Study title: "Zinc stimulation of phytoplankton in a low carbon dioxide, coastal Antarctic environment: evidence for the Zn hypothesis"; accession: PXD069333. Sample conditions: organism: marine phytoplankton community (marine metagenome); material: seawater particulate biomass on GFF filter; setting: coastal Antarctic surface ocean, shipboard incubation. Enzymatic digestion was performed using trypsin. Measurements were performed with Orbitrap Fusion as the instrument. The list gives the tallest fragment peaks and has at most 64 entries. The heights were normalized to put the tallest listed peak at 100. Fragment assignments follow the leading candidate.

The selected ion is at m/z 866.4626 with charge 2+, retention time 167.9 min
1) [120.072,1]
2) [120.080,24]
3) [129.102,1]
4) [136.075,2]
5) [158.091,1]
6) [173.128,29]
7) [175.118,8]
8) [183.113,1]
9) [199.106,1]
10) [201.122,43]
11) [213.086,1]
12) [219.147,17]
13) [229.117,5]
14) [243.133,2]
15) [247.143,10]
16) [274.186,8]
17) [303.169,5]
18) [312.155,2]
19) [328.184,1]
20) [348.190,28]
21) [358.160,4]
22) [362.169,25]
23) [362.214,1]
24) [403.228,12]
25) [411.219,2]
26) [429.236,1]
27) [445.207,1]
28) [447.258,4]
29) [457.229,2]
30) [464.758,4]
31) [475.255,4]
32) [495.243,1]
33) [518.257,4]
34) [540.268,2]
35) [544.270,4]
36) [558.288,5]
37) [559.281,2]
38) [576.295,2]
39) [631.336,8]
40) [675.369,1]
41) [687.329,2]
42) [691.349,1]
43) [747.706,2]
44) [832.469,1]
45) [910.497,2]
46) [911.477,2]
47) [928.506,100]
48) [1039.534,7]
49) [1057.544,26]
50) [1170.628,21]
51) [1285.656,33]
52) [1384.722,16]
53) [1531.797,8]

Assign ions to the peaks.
{"Imm-F": 120.08, "y1-NH3": 158.09, "a2": 173.13, "y1": 175.12, "b2-H2O": 183.11, "PT internal": 199.11, "b2": 201.12, "FV-CO internal": 219.15, "DL internal": 229.12, "LE internal": 243.13, "FV internal": 247.14, "VDL internal": 328.18, "b3": 348.19, "DLE internal": 358.16, "FVD internal": 362.17, "b4": 447.26, "VDLE internal": 457.23, "y8^2+": 464.76, "IFVD internal": 475.26, "b5-H2O": 544.27, "y5": 631.34, "b6": 675.37, "y8-H2O": 910.50, "y8-NH3": 911.48, "y8": 928.51, "y9-H2O": 1039.53, "y9": 1057.54, "y10": 1170.63, "y11": 1285.66, "y12": 1384.72, "y13": 1531.80}

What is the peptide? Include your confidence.
SIFVDLEPTVVDEIR [near certain, 99%]

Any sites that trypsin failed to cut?
Count: 0.

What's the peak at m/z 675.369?
Ion b6 is the peak at m/z 675.369: the first 6 residues (SIFVDL), charge 1+.